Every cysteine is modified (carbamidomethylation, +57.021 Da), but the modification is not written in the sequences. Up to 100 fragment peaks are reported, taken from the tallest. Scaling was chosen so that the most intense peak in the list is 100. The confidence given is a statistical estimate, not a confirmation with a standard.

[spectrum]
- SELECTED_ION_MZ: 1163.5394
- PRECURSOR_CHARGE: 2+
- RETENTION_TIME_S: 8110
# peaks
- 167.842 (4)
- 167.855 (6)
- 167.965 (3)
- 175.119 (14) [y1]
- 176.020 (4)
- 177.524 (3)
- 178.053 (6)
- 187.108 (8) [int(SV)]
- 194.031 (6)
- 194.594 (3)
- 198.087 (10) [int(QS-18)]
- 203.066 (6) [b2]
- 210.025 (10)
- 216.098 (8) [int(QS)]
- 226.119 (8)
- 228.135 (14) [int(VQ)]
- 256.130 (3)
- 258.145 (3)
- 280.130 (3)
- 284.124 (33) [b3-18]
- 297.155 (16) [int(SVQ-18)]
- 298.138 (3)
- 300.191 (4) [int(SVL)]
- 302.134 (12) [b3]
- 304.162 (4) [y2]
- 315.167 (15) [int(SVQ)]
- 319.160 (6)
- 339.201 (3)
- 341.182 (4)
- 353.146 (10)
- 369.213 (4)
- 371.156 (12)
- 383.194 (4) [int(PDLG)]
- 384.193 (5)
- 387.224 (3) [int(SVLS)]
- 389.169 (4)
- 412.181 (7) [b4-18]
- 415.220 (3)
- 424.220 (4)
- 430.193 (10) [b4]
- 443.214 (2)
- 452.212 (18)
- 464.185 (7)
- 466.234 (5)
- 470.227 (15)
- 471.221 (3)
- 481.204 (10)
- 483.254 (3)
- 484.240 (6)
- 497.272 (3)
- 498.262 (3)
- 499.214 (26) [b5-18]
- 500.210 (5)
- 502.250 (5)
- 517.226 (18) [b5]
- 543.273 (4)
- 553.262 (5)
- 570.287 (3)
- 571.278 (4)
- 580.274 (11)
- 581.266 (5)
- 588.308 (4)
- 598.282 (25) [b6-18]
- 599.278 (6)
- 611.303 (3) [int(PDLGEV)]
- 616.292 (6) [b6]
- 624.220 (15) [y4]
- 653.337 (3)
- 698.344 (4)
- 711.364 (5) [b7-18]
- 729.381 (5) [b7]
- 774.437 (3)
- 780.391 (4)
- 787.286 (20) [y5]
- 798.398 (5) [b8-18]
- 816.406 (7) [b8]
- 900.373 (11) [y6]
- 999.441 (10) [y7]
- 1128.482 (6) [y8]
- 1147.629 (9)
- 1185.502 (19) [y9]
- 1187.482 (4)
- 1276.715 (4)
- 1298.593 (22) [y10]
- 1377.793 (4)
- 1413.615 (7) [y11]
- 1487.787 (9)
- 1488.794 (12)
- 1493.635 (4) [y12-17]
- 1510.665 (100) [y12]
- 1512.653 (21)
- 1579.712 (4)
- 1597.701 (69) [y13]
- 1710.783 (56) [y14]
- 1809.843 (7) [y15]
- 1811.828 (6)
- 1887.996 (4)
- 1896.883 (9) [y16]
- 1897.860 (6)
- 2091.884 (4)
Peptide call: DSVQSVLSPDLGEVLYCCER (confidence 99%)
Chemical formula: C97H156N26O36S2; Error: +1.1 ppm; Cleavages seen: 17 of 19; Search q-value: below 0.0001; Source protein: RESC1/2 CYTH-like domain-containing protein (LtaPh_3329700, A0A640KR83); Position in protein: 426-445; Stretches of unproven order: D1-S2

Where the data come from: Organisms in this study: Leishmania tarentolae and Trypanosoma cruzi cruzi. Enzymatic digestion was performed using trypsin. Recorded with HCD fragmentation (instrument: Q Exactive).